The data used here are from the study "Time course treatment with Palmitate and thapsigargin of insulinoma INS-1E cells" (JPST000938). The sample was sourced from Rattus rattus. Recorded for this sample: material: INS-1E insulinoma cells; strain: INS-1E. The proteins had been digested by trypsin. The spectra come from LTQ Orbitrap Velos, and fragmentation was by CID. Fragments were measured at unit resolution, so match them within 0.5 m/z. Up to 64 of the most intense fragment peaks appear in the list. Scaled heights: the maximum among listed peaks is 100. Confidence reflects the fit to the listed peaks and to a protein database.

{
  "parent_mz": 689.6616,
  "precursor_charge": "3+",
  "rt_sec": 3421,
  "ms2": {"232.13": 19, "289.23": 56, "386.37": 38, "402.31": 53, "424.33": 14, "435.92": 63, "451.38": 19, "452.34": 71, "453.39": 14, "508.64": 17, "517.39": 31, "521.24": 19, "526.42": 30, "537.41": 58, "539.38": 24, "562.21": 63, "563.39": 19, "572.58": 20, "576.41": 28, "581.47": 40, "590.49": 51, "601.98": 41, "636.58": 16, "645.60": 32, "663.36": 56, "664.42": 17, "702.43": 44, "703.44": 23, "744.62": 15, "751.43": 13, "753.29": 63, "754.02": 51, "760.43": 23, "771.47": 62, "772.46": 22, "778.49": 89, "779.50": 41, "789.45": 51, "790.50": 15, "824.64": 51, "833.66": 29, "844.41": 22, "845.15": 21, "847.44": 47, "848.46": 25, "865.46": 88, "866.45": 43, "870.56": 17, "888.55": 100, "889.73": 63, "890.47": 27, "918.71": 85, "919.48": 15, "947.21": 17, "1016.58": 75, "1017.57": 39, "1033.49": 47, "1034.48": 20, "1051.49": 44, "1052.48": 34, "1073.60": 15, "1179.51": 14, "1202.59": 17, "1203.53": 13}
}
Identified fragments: y2 +GR (232.13); y3 +G (289.23); y4 +L (402.31); y5 +C[Carbamidomethyl] (562.21); y6 +T (663.36); y7 +D (778.49); y8 +S (865.46); y10 +GE (1051.49); y10 2+ (526.42); y11 +Q (1179.51); y11 2+ (590.49); b1 +[iTRAQ8plex]-F (452.34); b2 +S (539.38); b3 +Y (702.43); b4 +S (789.45); b5 +V (888.55); b6 +Q (1016.58); b7 +G (1073.60); b8 +E (1202.59); b8 2+ (601.98); b9 2+ +S (645.60); b11 2+ +DT (753.29); b12 2+ +C[Carbamidomethyl] (833.66); b14 2+ +LG (918.71); b15 2+ +G (947.21); y7-H2O (760.43); b4-H2O (771.47); b5-H2O (870.56); b9-H2O 2+ (636.58); b11-H2O 2+ (744.62); b12-H2O 2+ (824.64); a1 (424.33); b1 iso1 (453.39); y5 iso1 (563.39); y6 iso1 (664.42); b3 iso1 (703.44); b4-H2O iso1 (772.46); y7 iso1 (779.50); b4 iso1 (790.50); y8 iso1 (866.45); b5 iso1 (889.73); b6 iso1 (1017.57); y10 iso1 (1052.48); b8 iso1 (1203.53)
Best candidate: [iTRAQ8plex]-FSYSVQGESDTC[Carbamidomethyl]LGGR (confidence 99%)
Modified residues: an iTRAQ 8-plex tag on the N-terminus and carbamidomethylation on C12 | Molecular formula: C80[13C]7H135N24[15N]O31S | Calculated monoisotopic mass: 2065.9682 Da | Precursor mass error: -2.5 ppm | Cleavages seen: 15 of 15 | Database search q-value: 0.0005 | Neutral mass: 2065.963 Da | Order not shown by the fragments: none